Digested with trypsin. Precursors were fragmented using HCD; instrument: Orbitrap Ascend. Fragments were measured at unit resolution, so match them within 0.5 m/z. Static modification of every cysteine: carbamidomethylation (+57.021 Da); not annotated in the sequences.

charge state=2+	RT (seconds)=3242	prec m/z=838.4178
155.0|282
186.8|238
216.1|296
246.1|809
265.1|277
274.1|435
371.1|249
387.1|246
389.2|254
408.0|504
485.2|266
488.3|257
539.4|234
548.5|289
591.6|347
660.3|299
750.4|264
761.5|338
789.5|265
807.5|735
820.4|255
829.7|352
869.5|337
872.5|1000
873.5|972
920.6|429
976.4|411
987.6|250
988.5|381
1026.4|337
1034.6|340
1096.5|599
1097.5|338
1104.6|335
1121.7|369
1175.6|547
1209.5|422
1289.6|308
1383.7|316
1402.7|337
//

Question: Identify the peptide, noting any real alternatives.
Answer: YEDFSNLGTTHLLR[+10.0083]
How sure: near certain

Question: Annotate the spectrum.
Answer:
  548.5 y4
  750.4 y6
  807.5 y7
  920.6 y8
  1034.6 y9
  1121.7 y10
  1383.7 y12
  869.5 b7
  789.5 y7-18
  265.1 a2
  829.7 precursor-18^2

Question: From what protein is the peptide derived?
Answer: Cytochrome b-c1 complex subunit 2, mitochondrial (UQCRC2, P22695), residues 71 to 84.

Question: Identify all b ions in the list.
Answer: b7.